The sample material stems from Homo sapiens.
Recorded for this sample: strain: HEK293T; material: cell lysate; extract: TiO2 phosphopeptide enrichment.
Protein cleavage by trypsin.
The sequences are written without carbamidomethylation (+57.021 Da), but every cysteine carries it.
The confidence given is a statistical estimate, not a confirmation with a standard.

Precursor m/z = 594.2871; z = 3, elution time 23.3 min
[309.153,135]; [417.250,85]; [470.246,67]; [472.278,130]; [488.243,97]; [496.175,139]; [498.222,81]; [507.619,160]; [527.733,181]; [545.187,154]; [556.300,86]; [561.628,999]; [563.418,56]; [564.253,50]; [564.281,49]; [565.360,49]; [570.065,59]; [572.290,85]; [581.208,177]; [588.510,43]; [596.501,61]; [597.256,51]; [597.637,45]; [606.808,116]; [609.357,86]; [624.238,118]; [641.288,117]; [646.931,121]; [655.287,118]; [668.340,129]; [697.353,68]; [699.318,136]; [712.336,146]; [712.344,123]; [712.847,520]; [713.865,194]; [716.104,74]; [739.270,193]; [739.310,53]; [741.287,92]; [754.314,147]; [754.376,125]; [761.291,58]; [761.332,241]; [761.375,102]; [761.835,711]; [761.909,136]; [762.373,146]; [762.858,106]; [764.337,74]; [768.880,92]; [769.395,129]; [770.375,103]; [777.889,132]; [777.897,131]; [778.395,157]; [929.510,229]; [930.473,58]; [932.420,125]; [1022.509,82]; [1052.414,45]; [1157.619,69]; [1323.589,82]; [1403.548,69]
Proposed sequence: KQS(ph)EADLAETRPDLK
Reliability: 98%
Competing matches: none close
Formula: C71H122N21O30P
Theoretical neutral mass: 1779.8404 Da
Share of listed intensity explained: 36%
Backbone bonds with an ion: 7 of 14
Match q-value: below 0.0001
Ions assigned:
| m/z | ion |
|---|---|
| 472.278 | y4 |
| 561.628 | precursor-H3PO4³⁺ |
| 624.238 | b5 |
| 641.288 | b6-H3PO4 |
| 655.287 | b11²⁺ |
| 712.344 | b13-H3PO4²⁺ |
| 713.865 | y13-H3PO4²⁺ |
| 739.270 | b6 |
| 754.376 | b7-H3PO4 |
| 761.332 | b13²⁺ |
| 762.858 | y13²⁺ |
| 768.880 | b14-H3PO4²⁺ |
| 777.889 | y14-H3PO4²⁺ |
| 778.395 | y14-H3PO4²⁺ M+1 |
| 929.510 | y8 |
| 1052.414 | b9 |
| 1157.619 | y10 |